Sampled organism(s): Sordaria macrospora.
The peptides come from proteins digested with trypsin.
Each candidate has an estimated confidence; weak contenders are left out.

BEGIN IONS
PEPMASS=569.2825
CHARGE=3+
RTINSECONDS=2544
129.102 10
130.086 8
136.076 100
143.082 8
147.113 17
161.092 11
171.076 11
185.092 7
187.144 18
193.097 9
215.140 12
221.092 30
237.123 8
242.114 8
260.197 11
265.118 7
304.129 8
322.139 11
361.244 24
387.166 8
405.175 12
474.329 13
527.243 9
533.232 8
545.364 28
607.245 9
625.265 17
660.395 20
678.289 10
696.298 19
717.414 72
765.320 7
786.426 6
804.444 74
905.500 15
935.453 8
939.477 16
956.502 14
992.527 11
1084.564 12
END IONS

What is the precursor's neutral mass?
1704.826 Da, from (m/z − 1.00728) × 3.

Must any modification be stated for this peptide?
No, none to report.

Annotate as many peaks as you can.
y1 +K = 147.113, y2 +L = 260.197, y3 +T = 361.244, y4 +L = 474.329, y5 +A = 545.364, y6 +D = 660.395, y7 +G = 717.414, y8 +S = 804.444, y9 +T = 905.500, y10 +S = 992.527, b2 +YG = 221.092, b3 +T = 322.139, y1-18 = 129.102, y1-17 = 130.086, b3-18 = 304.129, b4-18 = 405.175, b6-18 = 625.265, b7-18 = 696.298, a2 = 193.097, LT-28 internal = 187.144, LT internal = 215.140, TY-28 internal = 237.123, TY internal = 265.118, Imm-Y = 136.076

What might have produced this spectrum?
* YGTTYGASTSGDALTLK 99%